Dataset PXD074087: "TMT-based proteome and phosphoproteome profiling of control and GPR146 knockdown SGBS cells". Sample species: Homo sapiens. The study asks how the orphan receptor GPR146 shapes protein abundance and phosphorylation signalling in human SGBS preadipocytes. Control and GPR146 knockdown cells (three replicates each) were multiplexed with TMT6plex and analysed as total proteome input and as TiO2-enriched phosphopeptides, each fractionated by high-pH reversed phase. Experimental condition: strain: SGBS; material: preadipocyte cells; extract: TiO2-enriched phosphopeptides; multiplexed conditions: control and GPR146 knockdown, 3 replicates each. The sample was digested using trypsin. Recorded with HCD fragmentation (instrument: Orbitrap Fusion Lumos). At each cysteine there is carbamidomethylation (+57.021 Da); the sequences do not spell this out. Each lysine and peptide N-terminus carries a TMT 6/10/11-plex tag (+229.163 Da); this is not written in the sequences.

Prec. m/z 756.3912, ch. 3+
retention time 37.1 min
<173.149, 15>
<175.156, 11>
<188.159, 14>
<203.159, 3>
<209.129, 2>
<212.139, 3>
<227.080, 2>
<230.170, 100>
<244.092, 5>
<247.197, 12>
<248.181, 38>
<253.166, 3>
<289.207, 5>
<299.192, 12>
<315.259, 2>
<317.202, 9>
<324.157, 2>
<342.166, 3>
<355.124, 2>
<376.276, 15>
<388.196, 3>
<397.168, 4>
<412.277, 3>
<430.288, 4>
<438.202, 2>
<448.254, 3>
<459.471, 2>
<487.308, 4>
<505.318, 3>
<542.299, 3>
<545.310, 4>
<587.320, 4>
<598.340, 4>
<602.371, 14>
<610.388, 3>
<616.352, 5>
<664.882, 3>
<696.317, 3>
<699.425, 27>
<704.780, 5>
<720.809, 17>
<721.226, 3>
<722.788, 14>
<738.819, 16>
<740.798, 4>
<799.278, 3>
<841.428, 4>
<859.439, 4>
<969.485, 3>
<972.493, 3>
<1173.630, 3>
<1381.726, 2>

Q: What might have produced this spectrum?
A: SLGEQDQMT[Phospho]LRPPEK (probable); S[Phospho]LGEQDQMTLRPPEK (outside chance)

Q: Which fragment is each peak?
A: 230.170 is whole tag, 253.166 is y2 2+, 289.207 is a1, 317.202 is b1, 324.157 is internal PPE, 376.276 is y1, 412.277 is b2-H2O, 430.288 is b2, 487.308 is b3, 505.318 is y2, 598.340 is b4-H2O, 602.371 is y3, 616.352 is b4, 699.425 is y4, 841.428 is b6-H2O, 859.439 is b6, 969.485 is b7-H2O

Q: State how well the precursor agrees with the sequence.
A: m/z calculated: 756.3884. Resulting error: +3.7 ppm.

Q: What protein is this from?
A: Nestin (NES, P48681), residues 768 to 782.

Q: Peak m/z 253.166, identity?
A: The identity of the m/z 253.166 peak is y2 2+: the last 2 residues (EK), charge 2+.

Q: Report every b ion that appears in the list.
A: b1, b2, b3, b4 and b6.